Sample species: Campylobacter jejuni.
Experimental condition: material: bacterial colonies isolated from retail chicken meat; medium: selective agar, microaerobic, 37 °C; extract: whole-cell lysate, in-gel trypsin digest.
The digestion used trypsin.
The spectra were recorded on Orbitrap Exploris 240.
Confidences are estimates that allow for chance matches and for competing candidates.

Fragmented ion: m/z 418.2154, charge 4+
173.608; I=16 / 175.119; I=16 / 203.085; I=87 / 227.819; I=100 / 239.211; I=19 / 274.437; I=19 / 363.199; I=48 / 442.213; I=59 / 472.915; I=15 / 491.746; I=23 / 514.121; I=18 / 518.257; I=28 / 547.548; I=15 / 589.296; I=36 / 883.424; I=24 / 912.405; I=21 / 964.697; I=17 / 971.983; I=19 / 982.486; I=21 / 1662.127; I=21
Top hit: AGEHGRGFAVVADEVR (probable)
Mods: none | Elemental formula: C71H112N24O23 | Theoretical neutral mass: 1668.8332 Da | Precursor mass error: -0.4 ppm | Matched intensity: 33% | Bonds covered: 5 of 15 | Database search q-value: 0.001 | Neutral mass: 1668.832 Da | Order not fixed by the main ion series: A1-A9, D13-V15
Peak assignments: 175.119 = y1, 442.213 = b9++, 491.746 = b10++, 518.257 = y4, 589.296 = y5, 883.424 = b9, 982.486 = b10